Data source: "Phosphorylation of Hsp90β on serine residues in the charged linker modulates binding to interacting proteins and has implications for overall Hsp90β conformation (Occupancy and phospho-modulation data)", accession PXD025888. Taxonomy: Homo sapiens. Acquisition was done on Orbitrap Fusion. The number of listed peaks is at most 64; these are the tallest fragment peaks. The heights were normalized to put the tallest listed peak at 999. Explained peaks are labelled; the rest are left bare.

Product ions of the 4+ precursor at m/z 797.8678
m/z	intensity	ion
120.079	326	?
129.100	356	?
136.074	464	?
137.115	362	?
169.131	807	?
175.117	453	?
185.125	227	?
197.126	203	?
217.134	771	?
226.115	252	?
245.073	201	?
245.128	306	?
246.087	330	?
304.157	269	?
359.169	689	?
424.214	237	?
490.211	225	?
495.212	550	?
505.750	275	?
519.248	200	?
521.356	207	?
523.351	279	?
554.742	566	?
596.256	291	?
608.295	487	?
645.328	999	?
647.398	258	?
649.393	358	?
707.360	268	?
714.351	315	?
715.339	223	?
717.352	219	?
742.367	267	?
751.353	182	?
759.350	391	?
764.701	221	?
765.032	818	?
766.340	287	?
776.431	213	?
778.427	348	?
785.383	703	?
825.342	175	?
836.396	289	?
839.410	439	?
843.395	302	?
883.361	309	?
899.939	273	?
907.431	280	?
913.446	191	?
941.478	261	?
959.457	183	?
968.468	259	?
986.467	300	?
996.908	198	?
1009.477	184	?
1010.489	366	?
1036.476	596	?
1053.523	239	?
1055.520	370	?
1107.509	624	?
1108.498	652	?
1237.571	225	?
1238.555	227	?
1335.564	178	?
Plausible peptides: unidentified